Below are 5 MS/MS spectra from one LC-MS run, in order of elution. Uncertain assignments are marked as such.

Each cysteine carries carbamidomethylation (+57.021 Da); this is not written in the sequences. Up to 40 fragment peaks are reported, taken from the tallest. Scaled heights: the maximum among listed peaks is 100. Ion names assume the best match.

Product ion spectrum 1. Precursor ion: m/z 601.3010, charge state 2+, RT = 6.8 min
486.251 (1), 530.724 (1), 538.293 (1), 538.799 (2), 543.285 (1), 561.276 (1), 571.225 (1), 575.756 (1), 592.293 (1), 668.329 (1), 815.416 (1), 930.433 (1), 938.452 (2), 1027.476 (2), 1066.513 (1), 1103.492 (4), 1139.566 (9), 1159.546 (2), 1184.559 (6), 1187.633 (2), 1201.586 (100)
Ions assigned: 543.285 [y5], 815.416 [b8], 1027.476 [b10], 592.293 [parent-H2O++], 1201.586 [parent]
Peptide: VSNRDSGVPDR, probable, 90%
Formula: C47H80N18O19
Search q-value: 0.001
Source protein: Immunoglobulin kappa variable 2-30 (IGKV2-30, P06310)

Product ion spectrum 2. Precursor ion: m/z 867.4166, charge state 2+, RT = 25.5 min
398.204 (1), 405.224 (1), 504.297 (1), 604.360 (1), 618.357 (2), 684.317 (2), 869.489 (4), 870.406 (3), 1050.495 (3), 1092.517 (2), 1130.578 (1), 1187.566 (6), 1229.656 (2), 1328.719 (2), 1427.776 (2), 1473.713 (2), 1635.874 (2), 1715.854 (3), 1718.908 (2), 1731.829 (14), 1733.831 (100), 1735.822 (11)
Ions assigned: 618.357 [y6], 1050.495 [y9], 1187.566 [y10], 684.317 [b7], 870.406 [b8], 398.204 [b5-H2O]
Peptide: SSVAAMHWMDGSVVTR, probable, 90%
Formula: C73H116N22O23S2
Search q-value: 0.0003
Source protein: Vitamin K-dependent protein Z (PROZ, P22891)

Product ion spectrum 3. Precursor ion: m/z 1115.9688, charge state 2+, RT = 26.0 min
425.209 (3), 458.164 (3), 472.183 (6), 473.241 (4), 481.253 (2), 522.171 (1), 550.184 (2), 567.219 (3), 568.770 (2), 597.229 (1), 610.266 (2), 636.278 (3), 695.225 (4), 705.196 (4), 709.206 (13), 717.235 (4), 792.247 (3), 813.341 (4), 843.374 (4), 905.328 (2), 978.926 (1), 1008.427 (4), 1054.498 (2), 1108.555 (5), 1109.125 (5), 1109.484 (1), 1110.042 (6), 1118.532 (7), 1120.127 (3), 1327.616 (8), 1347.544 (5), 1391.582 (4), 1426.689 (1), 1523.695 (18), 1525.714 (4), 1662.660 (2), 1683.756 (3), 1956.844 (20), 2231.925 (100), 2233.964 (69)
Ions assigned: 425.209 [y3], 813.341 [y6], 1054.498 [y9], 709.206 [b5], 905.328 [b7], 1347.544 [b12]
Peptide: CDCICPVGSQGLACEVSYR, probable, 90%
Formula: C89H143N27O32S4
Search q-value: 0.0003
Source protein: Complement component C8 beta chain (C8B, P07358)

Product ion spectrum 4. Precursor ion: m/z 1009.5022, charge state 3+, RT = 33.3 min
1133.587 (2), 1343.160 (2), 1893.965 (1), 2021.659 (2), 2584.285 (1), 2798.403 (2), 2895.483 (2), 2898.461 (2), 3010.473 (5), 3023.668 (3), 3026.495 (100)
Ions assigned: 1133.587 [y10], 2584.285 [y22], 1343.160 [y23++], 2798.403 [y24], 2895.483 [y25], 3026.495 [parent]
Peptide: MPITYDNGFLFIHTDKPVYTPDQSVK, uncertain, 60% / something unlisted, uncertain, 40%

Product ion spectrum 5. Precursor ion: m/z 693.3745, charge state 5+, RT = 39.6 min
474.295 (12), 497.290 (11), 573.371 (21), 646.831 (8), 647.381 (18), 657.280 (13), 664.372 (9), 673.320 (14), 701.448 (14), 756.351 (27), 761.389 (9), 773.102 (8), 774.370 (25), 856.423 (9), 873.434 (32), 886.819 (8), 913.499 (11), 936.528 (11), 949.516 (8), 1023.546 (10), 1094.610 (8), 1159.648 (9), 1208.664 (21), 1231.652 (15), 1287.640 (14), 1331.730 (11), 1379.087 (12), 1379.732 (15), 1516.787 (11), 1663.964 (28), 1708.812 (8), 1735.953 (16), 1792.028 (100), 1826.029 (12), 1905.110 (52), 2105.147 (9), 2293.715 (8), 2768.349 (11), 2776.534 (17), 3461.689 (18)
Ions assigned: 474.295 [y4], 573.371 [y5], 936.528 [y8], 1023.546 [y9], 1094.610 [y10], 1231.652 [y11], 1516.787 [y13], 1826.029 [y16], 913.499 [y16++]
Peptide: EKAGFSWIEVTFKNPLVWVHASPEHVVVTR, probable, 90%
Formula: C163H244N42O42
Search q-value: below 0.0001
Source protein: Inter-alpha-trypsin inhibitor heavy chain H4 (ITIH4, Q14624)

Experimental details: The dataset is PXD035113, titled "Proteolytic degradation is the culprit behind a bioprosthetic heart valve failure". Sample species: Homo sapiens. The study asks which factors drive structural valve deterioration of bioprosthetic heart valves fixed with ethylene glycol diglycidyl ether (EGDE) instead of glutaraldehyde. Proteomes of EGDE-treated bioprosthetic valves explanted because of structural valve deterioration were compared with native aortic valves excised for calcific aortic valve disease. The sample was digested using trypsin. Instrument: maXis.